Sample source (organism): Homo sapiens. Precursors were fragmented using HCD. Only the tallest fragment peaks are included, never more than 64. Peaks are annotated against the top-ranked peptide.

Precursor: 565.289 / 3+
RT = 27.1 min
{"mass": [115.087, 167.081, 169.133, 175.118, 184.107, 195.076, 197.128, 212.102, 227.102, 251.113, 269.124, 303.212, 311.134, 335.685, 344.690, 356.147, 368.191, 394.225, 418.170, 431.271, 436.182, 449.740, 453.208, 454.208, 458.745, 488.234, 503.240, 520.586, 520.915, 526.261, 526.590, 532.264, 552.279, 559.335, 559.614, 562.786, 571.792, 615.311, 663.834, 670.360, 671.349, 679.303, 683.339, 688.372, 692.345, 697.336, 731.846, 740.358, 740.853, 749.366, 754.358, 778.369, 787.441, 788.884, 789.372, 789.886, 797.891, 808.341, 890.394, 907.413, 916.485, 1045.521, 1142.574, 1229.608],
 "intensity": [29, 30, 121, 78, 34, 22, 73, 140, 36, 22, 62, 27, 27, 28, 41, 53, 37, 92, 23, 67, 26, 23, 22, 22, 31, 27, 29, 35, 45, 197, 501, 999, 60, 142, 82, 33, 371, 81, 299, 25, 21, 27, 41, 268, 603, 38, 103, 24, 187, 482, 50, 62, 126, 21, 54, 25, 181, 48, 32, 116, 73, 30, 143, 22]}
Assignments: 175.118 y1+ +R, 303.212 y2+ +K, 431.271 y3+ +Q, 559.335 y4+ +Q, 688.372 y5+ +E, 344.690 y5++, 787.441 y6+ +V, 394.225 y6++, 916.485 y7+ +E, 458.745 y7++, 1045.521 y8+ +E, 1142.574 y9+ +P, 571.792 y9++, 1229.608 y10+ +S, 615.311 y10++, 663.834 y11++ +P, 692.345 y12++ +G, 749.366 y13++ +N, 797.891 y14++ +P, 532.264 y14+++, 197.128 b2+ +VP, 368.191 b4+ +NG, 552.279 b6+ +PS, 778.369 b8+ +PE, 907.413 b9+ +E, 670.360 y5-H2O+, 671.349 y5-NH3+, 335.685 y5-H2O++, 449.740 y7-H2O++, 562.786 y9-H2O++, 683.339 y12-H2O++, 740.358 y13-H2O++, 740.853 y13-NH3++, 788.884 y14-H2O++, 789.372 y14-NH3++, 890.394 b9-NH3+, 169.133 a2+, 559.614 parent-NH3+++, 184.107 internal PN-CO, 212.102 internal PN, 227.102 internal PE, 269.124 internal PNG, 356.147 internal PEE, 453.208 internal PNGPS
Top candidate: VPNGPSPEEVEQQKR [high]
Calculated monoisotopic mass: 1692.8431 Da; Bonds covered: 14 of 14; Protein match: Vasodilator-stimulated phosphoprotein (VASP, P50552); Residues: 129-143; Organism: Homo sapiens; Observed mass: 1692.845 Da; Order not shown by the fragments: none